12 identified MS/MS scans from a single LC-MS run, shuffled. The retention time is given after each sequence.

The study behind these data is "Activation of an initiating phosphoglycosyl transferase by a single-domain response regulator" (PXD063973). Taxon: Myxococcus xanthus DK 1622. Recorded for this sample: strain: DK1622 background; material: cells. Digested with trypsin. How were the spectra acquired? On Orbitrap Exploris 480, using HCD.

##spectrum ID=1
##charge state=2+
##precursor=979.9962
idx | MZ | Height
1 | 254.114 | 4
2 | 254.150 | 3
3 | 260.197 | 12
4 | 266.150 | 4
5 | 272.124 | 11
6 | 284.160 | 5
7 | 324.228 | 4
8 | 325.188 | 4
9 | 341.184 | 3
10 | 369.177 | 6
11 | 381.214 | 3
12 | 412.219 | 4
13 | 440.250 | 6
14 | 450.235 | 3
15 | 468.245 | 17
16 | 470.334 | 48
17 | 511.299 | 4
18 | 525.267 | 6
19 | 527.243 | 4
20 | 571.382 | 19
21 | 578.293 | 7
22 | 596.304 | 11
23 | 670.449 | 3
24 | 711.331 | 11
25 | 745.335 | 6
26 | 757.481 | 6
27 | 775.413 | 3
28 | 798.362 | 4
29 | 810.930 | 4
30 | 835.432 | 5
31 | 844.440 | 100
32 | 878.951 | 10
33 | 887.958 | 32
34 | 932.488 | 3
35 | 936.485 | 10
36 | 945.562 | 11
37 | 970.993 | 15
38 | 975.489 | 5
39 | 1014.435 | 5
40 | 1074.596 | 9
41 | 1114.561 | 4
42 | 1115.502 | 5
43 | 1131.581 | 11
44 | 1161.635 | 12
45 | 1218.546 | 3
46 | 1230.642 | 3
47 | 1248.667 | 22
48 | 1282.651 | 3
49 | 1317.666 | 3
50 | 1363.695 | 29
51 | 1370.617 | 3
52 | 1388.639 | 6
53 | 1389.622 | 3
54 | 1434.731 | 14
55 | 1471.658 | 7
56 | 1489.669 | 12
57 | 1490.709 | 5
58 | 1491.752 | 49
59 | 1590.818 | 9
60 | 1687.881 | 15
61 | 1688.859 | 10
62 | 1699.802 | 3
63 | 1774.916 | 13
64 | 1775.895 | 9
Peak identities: b3-H2O (254.114), internal PVG (254.150), y2 (260.197), internal SPV-H2O (266.150), b3 (272.124), internal SPV (284.160), internal PII (324.228), internal PVGA (325.188), a4 (341.184), b4 (369.177), internal PSPV (381.214), a5 (440.250), b5-H2O (450.235), b5 (468.245), y4 (470.334), b6 (525.267), internal PVGADS (527.243), y5 (571.382), b7-H2O (578.293), b7 (596.304), y6 (670.449), b8 (711.331), y7 (757.481), b9 (798.362), y17-H2O 2+ (835.432), y17 2+ (844.440), y18-H2O 2+ (878.951), y18 2+ (887.958), y19 2+ (936.485), y9 (945.562), precursor-H2O 2+ (970.993), b11 (1014.435), y10 (1074.596), y11 (1161.635), y12 (1248.667), y13 (1363.695), b15-H2O (1370.617), y14 (1434.731), b16-H2O (1471.658), b16 (1489.669), y15 (1491.752), y16 (1590.818), y17 (1687.881), b18 (1699.802), y18 (1774.916)
Best candidate: SPSPVGADSSETSSVTPIIK
Posterior probability: 0.99
Retention time: 22.6 min

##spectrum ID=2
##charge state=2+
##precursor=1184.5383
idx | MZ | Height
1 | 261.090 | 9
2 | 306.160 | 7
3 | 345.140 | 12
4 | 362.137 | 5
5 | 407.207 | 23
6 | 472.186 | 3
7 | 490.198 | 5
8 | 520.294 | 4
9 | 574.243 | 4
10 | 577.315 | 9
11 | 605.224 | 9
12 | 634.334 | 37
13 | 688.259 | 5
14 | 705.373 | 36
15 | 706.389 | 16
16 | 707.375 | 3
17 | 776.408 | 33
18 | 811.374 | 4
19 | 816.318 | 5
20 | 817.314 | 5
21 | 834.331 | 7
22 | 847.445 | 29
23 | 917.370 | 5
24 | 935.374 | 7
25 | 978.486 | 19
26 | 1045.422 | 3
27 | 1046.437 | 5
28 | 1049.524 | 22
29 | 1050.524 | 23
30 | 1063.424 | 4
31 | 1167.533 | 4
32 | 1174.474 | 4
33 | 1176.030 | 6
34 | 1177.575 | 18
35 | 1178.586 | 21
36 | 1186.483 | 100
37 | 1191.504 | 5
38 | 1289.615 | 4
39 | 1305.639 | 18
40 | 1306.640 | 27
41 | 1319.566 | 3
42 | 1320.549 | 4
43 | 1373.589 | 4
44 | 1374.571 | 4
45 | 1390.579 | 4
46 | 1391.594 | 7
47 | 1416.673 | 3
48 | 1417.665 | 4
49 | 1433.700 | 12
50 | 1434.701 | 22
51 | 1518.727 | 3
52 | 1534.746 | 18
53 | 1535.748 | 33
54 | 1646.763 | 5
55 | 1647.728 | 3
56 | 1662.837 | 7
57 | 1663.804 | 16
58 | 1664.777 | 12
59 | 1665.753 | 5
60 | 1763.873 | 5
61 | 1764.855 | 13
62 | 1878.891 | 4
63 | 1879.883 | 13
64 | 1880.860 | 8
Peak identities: b2 (261.090), y2 (306.160), internal TQD (345.140), b3 (362.137), y3 (407.207), b4-H2O (472.186), b4 (490.198), y4 (520.294), y5 (577.315), b5 (605.224), y6 (634.334), b6-H2O (688.259), y7 (705.373), y8 (776.408), b7-H2O (816.318), b7-NH3 (817.314), b7 (834.331), y9 (847.445), b8-H2O (917.370), b8 (935.374), y10 (978.486), b9-H2O (1045.422), y11 (1049.524), y11 isotope (1050.524), b9 (1063.424), b10-NH3 (1174.474), precursor-NH3 2+ (1176.030), y12 (1177.575), y12 isotope (1178.586), b10 (1191.504), y13 (1305.639), y13 isotope (1306.640), b11 (1319.566), b12 (1390.579), b12 isotope (1391.594), y14-NH3 (1416.673), y14-NH3 isotope (1417.665), y14 (1433.700), y15 (1534.746), y17 (1763.873), y18 (1878.891)
Best candidate: METQDTQTQQQAMAAAGGITMR
Posterior probability: 0.99
Retention time: 22.1 min

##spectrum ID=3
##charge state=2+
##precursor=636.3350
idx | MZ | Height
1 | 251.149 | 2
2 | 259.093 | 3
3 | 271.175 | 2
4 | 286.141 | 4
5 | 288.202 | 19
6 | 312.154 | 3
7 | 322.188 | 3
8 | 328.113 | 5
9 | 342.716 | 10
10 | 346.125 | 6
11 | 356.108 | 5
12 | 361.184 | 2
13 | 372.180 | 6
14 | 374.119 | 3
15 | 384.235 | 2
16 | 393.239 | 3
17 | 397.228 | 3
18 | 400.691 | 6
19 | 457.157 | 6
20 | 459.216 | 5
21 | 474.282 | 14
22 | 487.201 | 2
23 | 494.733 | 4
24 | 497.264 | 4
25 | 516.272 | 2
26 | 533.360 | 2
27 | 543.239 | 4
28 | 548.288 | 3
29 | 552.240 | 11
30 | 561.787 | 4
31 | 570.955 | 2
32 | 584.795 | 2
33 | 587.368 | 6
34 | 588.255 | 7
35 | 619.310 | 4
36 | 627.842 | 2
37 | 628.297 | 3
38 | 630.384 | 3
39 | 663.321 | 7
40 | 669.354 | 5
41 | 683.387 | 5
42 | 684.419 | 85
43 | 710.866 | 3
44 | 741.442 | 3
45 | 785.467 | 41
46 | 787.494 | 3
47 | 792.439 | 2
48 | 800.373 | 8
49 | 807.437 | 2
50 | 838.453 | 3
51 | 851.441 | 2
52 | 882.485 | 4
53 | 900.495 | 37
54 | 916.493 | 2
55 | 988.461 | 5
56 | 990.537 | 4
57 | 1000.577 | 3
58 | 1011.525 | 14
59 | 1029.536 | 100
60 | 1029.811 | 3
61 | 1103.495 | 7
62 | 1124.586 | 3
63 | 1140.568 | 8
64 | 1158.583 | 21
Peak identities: internal EE (259.093), y2-NH3 (271.175), y2 (288.202), internal EDT-H2O (328.113), y5 2+ (342.716), internal EDT (346.125), internal EED-H2O (356.108), b3 (372.180), internal EED (374.119), y6-H2O 2+ (384.235), y6 2+ (393.239), y3 (474.282), b4 (487.201), y4 (587.368), b5 (588.255), y5 (684.419), y6 (785.467), y7-H2O (882.485), y7 (900.495), y8-H2O (1011.525), y8 (1029.536), y9-H2O (1140.568), y9 (1158.583)
Best candidate: LEEDTPLWLR
Posterior probability: 0.99
Retention time: 29.0 min

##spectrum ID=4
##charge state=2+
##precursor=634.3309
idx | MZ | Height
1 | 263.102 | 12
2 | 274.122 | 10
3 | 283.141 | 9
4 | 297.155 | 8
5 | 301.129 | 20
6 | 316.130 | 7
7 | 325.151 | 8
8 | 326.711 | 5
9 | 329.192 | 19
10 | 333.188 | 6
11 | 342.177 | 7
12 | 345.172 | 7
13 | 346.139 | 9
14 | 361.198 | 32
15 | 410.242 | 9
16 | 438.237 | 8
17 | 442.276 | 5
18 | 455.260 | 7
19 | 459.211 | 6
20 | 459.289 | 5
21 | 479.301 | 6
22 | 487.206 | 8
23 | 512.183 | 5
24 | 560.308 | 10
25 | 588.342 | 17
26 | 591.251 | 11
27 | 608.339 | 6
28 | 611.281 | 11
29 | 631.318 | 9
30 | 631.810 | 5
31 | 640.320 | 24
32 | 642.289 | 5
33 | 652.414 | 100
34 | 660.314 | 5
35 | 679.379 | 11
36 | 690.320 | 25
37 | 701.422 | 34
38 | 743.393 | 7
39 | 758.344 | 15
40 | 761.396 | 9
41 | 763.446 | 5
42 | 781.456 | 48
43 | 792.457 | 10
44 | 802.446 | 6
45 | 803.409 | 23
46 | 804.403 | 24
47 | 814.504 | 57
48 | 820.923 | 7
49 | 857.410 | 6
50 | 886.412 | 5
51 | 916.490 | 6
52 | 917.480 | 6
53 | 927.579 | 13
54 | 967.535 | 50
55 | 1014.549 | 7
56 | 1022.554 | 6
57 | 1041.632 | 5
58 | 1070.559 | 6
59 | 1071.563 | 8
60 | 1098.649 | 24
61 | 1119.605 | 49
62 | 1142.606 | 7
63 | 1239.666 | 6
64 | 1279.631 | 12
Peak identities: b3 (301.129), y6 2+ (326.711), y3 (329.192), y4 (442.276), a4 (459.211), b4 (487.206), y6 (652.414), y7-H2O (763.446), y7 (781.456), y8 (967.535)
Best candidate: GGWWEPLIGPR
Posterior probability: 0.99
Probable co-eluting peptide: GLGNILLEQALK [z=2] - b4 (342.177), b5 (455.260), y4 (459.289), y6 (701.422), y7 (814.504), y8 (927.579), y9 (1041.632), y10 (1098.649)
Retention time: 34.0 min

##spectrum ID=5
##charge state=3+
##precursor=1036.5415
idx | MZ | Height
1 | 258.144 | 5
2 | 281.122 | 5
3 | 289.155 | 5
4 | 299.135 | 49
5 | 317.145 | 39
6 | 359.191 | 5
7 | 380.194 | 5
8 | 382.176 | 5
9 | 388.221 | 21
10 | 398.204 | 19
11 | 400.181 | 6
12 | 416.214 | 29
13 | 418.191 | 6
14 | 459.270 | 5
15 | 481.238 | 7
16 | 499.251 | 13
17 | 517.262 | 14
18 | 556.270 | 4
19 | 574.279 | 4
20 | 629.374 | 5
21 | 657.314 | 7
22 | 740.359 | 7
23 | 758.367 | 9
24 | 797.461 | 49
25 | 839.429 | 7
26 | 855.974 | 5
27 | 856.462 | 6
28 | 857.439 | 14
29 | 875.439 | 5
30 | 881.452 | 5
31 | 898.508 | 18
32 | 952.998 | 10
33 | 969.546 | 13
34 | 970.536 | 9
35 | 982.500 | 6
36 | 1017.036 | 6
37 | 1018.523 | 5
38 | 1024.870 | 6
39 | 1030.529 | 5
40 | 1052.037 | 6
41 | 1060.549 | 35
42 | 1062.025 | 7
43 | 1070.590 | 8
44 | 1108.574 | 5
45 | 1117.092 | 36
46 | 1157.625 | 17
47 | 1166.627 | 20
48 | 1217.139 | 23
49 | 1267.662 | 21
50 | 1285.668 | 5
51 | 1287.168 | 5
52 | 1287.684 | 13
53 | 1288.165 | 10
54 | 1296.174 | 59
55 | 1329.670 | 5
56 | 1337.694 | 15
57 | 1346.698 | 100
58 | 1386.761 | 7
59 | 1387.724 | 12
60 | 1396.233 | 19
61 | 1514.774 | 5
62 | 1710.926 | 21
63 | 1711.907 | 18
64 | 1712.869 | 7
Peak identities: internal SAV (258.144), b4-H2O (299.135), b4 (317.145), internal SAVT (359.191), a5 (388.221), b5-H2O (398.204), b5 (416.214), internal TQST (418.191), y4 (459.270), b6-H2O (499.251), b6 (517.262), b7-H2O (556.270), b7 (574.279), y6 (629.374), b8-H2O (657.314), b9-H2O (758.367), y8 (797.461), y17 2+ (855.974), b10-H2O (857.439), b10 (875.439), y9 (898.508), y19 2+ (952.998), y10 (969.546), b11-H2O (970.536), y20 2+ (1017.036), precursor-H2O 3+ (1030.529), y21-NH3 2+ (1052.037), y21 2+ (1060.549), y11 (1070.590), y22-NH3 2+ (1108.574), y22 2+ (1117.092), y12 (1157.625), y23 2+ (1166.627), y24 2+ (1217.139), y25 2+ (1267.662), y13 (1285.668), y26-H2O 2+ (1287.168), y26-NH3 2+ (1287.684), y26 2+ (1296.174), y27-H2O 2+ (1337.694), y27 2+ (1346.698), y28-NH3 2+ (1387.724), y28 2+ (1396.233), y15 (1514.774), y17 (1710.926)
Best candidate: SASAVTGTTVISQGHPVQTQSTATPAGLAVNR
Posterior probability: 0.99
Retention time: 21.5 min

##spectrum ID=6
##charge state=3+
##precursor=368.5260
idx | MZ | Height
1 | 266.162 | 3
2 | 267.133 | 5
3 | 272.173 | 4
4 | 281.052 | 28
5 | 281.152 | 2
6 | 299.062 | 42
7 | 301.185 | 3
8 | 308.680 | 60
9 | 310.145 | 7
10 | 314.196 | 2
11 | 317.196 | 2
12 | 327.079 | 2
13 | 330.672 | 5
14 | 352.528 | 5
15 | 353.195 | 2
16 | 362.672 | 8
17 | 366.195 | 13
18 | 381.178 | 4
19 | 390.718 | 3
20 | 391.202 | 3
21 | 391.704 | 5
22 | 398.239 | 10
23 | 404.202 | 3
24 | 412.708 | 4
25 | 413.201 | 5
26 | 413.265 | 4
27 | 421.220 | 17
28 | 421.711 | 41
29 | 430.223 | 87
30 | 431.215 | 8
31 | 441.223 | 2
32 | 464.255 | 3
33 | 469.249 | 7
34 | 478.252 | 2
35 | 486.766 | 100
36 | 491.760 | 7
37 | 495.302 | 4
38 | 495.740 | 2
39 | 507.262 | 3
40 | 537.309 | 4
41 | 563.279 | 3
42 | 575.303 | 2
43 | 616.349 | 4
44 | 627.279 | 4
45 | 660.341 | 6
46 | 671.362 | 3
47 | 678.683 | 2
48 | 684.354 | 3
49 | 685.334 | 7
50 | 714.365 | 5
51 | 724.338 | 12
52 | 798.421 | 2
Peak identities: y5 2+ (308.680), y2-NH3 (314.196), y6 2+ (366.195), y3-NH3 (413.265), y7-H2O 2+ (421.220), y7-NH3 2+ (421.711), y7 2+ (430.223), y8-NH3 2+ (478.252), y8 2+ (486.766), y5 (616.349)
Best candidate: MLQDGEVRR
Posterior probability: 0.95
Retention time: 8.7 min

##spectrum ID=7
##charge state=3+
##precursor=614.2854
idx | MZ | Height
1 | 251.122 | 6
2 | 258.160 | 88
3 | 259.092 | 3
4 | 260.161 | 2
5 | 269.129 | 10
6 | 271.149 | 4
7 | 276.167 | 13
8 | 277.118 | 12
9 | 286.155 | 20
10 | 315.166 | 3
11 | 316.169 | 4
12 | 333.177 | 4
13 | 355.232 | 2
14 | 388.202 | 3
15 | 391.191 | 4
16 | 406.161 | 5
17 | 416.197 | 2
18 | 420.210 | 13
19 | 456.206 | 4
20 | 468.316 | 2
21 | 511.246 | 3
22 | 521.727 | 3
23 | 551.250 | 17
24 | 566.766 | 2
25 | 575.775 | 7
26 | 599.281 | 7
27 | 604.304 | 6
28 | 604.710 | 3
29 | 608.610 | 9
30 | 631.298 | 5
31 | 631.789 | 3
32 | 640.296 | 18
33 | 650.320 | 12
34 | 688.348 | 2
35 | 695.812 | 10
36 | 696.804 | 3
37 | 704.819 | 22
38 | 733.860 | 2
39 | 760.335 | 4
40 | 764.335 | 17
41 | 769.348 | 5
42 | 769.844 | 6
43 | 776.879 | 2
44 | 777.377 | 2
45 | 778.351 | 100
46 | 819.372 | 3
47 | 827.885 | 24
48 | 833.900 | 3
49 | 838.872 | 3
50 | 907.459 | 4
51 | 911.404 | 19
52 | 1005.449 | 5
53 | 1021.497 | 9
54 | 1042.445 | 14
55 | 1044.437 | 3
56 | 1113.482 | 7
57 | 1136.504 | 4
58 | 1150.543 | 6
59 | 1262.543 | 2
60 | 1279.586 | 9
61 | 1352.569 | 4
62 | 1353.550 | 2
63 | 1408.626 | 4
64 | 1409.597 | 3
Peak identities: a2 (258.160), internal EE (259.092), internal FE (277.118), b2 (286.155), y3-H2O (315.166), y3 (333.177), internal FEE (406.161), y4 (420.210), y5 (551.250), y10-H2O 2+ (566.766), y10 2+ (575.775), precursor-NH3 3+ (608.610), y11-NH3 2+ (631.789), y11 2+ (640.296), y6 (650.320), y12-H2O 2+ (695.812), y12 2+ (704.819), y13-H2O 2+ (769.348), y13-NH3 2+ (769.844), y13 2+ (778.351), y14 2+ (827.885), b14-H2O 2+ (838.872), y8 (907.459), y9 (1021.497), y10 (1150.543), y11 (1279.586), y12 (1408.626)
Best candidate: WVFEEENEKVMSEGK
Posterior probability: 0.99
Probable co-eluting peptide: IAMFC(+57.02)NVDTR [z=2] - y2 (276.167), b3 (316.169), y3 (391.191), y5 (604.304), y6 (764.335), y7 (911.404), y8 (1042.445), y9 (1113.482)
Retention time: 22.1 min

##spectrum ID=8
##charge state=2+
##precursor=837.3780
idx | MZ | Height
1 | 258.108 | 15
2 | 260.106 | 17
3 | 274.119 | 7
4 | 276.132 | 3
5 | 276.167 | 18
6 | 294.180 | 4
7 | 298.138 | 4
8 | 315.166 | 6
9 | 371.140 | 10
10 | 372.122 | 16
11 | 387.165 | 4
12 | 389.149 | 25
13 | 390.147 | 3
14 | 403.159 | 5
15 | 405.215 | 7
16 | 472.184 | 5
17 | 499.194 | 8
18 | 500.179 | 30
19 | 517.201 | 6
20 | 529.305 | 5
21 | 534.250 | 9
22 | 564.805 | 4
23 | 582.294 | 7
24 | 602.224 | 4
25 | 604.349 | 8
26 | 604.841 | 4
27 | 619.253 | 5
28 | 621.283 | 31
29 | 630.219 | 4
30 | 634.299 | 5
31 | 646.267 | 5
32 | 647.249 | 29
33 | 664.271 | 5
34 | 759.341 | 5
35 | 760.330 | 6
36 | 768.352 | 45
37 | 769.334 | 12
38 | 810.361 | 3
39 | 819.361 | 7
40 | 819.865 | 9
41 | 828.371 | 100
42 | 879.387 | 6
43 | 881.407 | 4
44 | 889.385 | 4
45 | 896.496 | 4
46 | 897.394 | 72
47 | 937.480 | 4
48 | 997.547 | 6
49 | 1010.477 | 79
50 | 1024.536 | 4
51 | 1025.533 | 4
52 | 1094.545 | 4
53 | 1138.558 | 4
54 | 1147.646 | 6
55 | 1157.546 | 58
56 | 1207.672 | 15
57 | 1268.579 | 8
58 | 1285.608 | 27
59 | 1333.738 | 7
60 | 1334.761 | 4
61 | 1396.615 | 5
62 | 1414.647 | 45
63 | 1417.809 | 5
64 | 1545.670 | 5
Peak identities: internal EQ (258.108), b2 (260.106), internal QF (276.132), y2 (276.167), b3-H2O (371.140), b3-NH3 (372.122), b3 (389.149), b4-H2O (499.194), b4-NH3 (500.179), y4 (534.250), y5 (621.283), y10-H2O 2+ (634.299), b5-H2O (646.267), b5-NH3 (647.249), b5 (664.271), b6-H2O (759.341), b6-NH3 (760.330), y6 (768.352), precursor-H2O 2+ (828.371), y7-H2O (879.387), y7 (897.394), y8 (1010.477), y9 (1157.546), y10-NH3 (1268.579), y10 (1285.608), y11 (1414.647)
Best candidate: QMEQFLEFSEETR
Posterior probability: 0.99
Retention time: 28.5 min

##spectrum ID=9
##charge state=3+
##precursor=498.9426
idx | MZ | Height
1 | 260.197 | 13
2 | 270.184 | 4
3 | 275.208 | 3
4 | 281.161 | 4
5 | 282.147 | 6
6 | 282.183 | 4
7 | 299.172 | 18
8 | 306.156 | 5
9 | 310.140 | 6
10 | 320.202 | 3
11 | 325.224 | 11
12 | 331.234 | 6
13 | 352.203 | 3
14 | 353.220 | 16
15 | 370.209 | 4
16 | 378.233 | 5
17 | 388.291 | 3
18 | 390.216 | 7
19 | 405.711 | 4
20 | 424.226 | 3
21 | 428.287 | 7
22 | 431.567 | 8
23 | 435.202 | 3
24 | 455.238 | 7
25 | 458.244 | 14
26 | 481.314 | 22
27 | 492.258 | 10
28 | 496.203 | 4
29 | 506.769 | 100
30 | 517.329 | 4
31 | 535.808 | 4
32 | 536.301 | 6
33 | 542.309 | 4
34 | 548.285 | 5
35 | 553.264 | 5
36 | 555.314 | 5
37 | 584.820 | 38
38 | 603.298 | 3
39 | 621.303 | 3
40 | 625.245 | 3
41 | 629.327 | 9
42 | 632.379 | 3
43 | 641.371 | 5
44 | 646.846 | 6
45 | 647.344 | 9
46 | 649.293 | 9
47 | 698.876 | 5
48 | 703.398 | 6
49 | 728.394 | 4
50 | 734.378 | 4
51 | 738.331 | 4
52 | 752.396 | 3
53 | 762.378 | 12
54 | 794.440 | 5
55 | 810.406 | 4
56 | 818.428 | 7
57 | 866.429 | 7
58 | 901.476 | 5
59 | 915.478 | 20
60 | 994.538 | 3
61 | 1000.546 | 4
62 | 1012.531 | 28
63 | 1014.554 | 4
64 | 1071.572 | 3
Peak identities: y2 (275.208), internal LQG (299.172), internal PPD (310.140), y6 2+ (352.203), b4 (370.209), y3 (388.291), y8 2+ (458.244), internal PPDAD (496.203), y9 2+ (506.769), y4 (517.329), internal PPDADE (625.245), y12-H2O 2+ (646.846), y12-NH3 2+ (647.344), y6 (703.398), y7 (818.428), y8 (915.478), y9 (1012.531)
Best candidate: ALQGLPPDADELKK
Posterior probability: 0.99
Retention time: 18.9 min

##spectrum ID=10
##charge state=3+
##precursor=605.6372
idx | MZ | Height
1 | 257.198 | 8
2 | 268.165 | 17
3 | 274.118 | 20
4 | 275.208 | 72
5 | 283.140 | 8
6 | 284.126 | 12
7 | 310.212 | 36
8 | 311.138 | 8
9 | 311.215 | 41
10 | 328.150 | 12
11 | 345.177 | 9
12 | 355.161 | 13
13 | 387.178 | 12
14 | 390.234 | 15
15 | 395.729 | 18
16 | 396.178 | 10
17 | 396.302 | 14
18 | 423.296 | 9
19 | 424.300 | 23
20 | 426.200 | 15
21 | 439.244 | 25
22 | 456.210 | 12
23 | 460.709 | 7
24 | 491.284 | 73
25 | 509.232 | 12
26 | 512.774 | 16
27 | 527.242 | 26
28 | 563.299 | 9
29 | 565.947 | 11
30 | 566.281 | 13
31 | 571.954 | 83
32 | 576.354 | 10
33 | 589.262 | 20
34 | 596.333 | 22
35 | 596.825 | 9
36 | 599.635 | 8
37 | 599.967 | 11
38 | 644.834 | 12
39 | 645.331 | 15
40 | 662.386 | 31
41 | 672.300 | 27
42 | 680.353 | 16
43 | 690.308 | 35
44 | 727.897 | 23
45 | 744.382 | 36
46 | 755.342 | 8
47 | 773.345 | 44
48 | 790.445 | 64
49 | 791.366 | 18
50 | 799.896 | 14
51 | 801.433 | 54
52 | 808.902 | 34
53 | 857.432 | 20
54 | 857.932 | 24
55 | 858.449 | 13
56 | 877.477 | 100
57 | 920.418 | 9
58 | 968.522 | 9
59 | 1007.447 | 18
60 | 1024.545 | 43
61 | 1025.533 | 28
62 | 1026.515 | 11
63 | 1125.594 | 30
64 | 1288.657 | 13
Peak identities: y2-H2O (257.198), internal SW (274.118), y2 (275.208), internal PEG (284.126), b3 (328.150), internal TDK (345.177), internal PEGA (355.161), y3 (390.234), y6 2+ (395.729), internal PEGAA (426.200), y7 2+ (439.244), b5 (456.210), y4 (491.284), b6-H2O (509.232), y8 2+ (512.774), b6 (527.242), y9 2+ (563.299), y15 3+ (571.954), internal PEGAAY (589.262), precursor-H2O 3+ (599.635), precursor-NH3 3+ (599.967), y10 2+ (644.834), y10 2+ isotope (645.331), b7-H2O (672.300), y11 2+ (680.353), b7 (690.308), y13 2+ (744.382), b8-H2O (773.345), y6 (790.445), b8 (791.366), y14-H2O 2+ (799.896), y14 2+ (808.902), y15 2+ (857.432), y15 2+ isotope (857.932), y7 (877.477), b9-H2O (920.418), b10-H2O (1007.447), y8 (1024.545), y9 (1125.594), y10 (1288.657)
Best candidate: TPEGAAYTFSWLTDKK
Posterior probability: 0.99
Retention time: 28.5 min

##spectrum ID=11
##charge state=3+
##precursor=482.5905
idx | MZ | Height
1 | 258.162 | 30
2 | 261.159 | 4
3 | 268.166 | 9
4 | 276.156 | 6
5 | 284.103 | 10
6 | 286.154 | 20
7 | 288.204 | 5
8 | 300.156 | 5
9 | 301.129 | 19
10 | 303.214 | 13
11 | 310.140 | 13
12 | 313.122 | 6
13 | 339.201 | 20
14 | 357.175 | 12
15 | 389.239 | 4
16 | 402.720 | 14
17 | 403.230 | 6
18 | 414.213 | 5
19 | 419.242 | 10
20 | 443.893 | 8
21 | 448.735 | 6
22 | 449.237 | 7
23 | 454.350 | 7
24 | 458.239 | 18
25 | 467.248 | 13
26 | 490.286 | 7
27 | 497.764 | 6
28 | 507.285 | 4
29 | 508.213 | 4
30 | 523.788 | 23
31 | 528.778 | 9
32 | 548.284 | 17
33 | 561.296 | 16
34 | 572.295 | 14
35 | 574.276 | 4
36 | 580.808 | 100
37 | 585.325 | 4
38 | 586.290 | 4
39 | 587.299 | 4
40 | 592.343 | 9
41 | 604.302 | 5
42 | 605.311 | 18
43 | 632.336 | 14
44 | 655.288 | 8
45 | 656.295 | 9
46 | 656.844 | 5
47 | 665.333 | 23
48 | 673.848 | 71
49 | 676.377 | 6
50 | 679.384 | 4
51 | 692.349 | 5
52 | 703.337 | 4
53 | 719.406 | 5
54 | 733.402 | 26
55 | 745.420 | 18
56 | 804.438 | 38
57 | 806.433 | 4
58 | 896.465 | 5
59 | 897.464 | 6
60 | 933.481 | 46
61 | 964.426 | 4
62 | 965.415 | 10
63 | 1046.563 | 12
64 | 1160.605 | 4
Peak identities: a2 (258.162), b2 (286.154), internal WN (301.129), internal NLE (357.175), y7 2+ (402.720), internal WNL (414.213), y3 (419.242), y8-H2O 2+ (458.239), y8 2+ (467.248), y9 2+ (523.788), y4 (548.284), y10-NH3 2+ (572.295), y10 2+ (580.808), y11-NH3 2+ (665.333), y11 2+ (673.848), y5 (676.377), y6 (733.402), y7 (804.438), y8 (933.481), y9 (1046.563), y10 (1160.605)
Best candidate: VWNLEAGKELMR
Posterior probability: 0.99
Probable co-eluting peptide: KIPDSAHFPPDIDTLEK [z=4] - y2 (276.156), y3 (389.239), y4 (490.286), y5 (605.311), b8 (896.465)
Retention time: 24.5 min

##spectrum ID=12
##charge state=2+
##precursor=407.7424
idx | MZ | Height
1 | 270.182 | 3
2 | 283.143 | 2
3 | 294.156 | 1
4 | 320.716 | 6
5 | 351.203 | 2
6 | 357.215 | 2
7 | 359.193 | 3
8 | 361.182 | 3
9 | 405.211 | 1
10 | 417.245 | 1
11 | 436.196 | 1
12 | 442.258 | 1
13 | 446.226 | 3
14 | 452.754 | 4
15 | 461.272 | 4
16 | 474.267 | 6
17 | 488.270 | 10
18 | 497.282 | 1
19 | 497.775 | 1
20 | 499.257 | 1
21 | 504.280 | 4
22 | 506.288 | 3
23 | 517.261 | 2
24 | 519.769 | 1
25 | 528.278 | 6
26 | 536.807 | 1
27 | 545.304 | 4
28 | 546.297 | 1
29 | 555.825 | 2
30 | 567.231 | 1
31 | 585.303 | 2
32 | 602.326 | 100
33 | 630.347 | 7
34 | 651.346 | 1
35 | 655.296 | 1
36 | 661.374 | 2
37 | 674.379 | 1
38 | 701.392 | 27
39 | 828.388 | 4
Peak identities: b3 (270.182), y7 2+ (351.203), y3 (361.182), y4 (474.267), y5-NH3 (528.278), y5 (545.304), y6-NH3 (585.303), y6 (602.326), y7 (701.392)
Best candidate: IVGALEGR
Posterior probability: 0.99
Probable co-eluting peptide: IALASPDK [z=2] - y3 (359.193), y4 (446.226), y5 (517.261), y6 (630.347)
Retention time: 14.5 min